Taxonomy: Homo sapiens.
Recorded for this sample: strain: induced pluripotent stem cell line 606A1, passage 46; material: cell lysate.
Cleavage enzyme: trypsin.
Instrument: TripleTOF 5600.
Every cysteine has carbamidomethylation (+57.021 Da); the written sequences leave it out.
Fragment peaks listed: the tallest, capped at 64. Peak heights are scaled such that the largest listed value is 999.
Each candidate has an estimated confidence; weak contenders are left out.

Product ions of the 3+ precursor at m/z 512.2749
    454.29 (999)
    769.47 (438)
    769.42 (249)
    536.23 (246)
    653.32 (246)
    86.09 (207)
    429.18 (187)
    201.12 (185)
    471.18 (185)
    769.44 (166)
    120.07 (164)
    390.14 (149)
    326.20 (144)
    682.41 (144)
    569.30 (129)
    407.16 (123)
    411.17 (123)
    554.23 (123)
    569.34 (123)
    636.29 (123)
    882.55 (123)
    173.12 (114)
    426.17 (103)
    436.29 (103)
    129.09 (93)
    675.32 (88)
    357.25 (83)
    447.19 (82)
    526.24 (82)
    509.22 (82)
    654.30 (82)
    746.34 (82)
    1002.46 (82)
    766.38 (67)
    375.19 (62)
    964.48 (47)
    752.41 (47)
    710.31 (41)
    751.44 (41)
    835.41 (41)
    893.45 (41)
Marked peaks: [(357.25, "y_3 +PIK"), (454.29, "y_4 +P"), (682.41, "y_6 +LD"), (769.44, "y_7 +S"), (407.16, "b_3 +QMF"), (554.23, "b_4 +F"), (653.32, "b_5 +V"), (766.38, "b_6 +I"), (436.29, "y_4-H2O"), (751.44, "y_7-H2O"), (752.41, "y_7-NH3"), (536.23, "b_4-H2O"), (636.29, "b_5-NH3"), (835.41, "b_7-H2O")]
ID: QMFFVISLDPPIK, probability 0.90
PTMs: none; Formula: C74H115N15O18S; Explained intensity: 42%; Cleavages seen: 7 of 12; Source protein: FACT complex subunit SSRP1 (SSRP1, Q08945); Position in protein: 252-264; Species: Homo sapiens; Observed mass: 1533.803 Da